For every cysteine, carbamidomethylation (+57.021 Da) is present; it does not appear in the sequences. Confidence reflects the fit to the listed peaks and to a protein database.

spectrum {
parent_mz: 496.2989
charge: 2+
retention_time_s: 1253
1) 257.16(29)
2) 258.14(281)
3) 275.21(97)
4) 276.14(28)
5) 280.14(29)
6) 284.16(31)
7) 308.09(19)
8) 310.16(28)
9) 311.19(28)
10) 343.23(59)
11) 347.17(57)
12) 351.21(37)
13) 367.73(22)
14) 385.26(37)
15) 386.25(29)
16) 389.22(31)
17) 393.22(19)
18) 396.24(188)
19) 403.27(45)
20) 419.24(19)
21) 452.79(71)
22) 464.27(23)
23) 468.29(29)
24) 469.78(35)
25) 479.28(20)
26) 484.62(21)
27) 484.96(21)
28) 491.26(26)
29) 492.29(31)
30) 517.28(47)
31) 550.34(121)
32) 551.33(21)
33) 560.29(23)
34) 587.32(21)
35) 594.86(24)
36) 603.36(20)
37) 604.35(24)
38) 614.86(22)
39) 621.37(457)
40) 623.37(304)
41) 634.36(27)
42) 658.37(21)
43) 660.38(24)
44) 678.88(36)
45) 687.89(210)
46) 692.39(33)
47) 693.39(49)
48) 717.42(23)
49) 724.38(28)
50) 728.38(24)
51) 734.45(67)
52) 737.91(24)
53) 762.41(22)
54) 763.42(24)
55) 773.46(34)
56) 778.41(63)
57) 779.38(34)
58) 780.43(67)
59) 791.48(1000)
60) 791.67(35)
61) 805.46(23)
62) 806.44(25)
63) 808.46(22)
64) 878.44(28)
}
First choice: SLGIAFQKK (prob. 99%)
Formula: C46H78N12O12; Calculated mass: 990.5862 Da; Explained intensity: 60%; Bonds covered: 7 of 8; Source protein: TIGR00266 family protein (HNV28_21190, A0A7Y4IL45); Peptide ends: one end was not made by the enzyme
Assignments:
257.16  internal QK
258.14  b_3+
275.21  y_2+
276.14  internal FQ
311.19  y_5++
347.17  internal AFQ
367.73  y_6++
385.26  y_3-H2O+
386.25  y_3-NH3+
389.22  internal GIAF
396.24  y_7++
403.27  y_3+
452.79  y_8++
550.34  y_4+
604.35  y_5-NH3+
621.37  y_5+
717.42  y_6-NH3+
734.45  y_6+
791.48  y_7+

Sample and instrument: The sample was taken from Myxococcus xanthus. Sample details: material: cells; treatment: biotin 100 µM and cephalexin 35 µg/ml; time: 4 h; medium: 1% CTT liquid medium; extract: streptavidin enrichment of biotinylated proteins, on-bead tryptic digest. Protease: trypsin. Spectra from Orbitrap Exploris 480, fragmentation method HCD.